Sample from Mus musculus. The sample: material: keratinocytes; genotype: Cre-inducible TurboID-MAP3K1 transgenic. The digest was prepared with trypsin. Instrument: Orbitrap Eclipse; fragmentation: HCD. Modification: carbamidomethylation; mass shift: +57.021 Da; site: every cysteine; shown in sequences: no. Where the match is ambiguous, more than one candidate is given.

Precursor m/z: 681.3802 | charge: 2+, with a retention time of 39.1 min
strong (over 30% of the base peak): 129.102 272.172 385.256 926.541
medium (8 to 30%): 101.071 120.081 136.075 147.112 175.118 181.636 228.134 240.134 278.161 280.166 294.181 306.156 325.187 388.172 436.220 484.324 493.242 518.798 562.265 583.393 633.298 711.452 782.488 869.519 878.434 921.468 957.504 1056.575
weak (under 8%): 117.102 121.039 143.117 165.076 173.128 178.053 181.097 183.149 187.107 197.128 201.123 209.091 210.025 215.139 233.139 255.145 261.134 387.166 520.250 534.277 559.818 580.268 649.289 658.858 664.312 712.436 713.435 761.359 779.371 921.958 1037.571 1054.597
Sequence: (pyro)-QPVQGSAQVVIPR
Confidence: almost certain, 99%
Modified residues: cyclisation to pyroglutamate on the N-terminus
Chemical formula: C60H100N18O18
Theoretical neutral mass: 1360.7463 Da
Mass error: -0.3 ppm
Explained intensity: 63%
Backbone bonds with an ion: 11 of 12
Protein: Protein Shroom2 (Shroom2, A2ALU4)
Peak annotations: 175.118 [y1], 272.172 [y2], 385.256 [y3], 484.324 [y4], 583.393 [y5], 711.452 [y6], 782.488 [y7], 869.519 [y8], 926.541 [y9], 1054.597 [y10], 209.091 [b2], 436.220 [b4], 493.242 [b5], 580.268 [b6], 779.371 [b8], 878.434 [b9], 255.145 [y2-NH3], 1037.571 [y10-NH3], 518.798 [y10-H2O(2+)], 562.265 [b6-H2O], 633.298 [b7-H2O], 761.359 [b8-H2O], 181.097 [a2], 280.166 [a3], 197.128 [int(PV)], 228.134 [int(VQ)], 325.187 [int(PVQ)], 101.071 [immonium Q]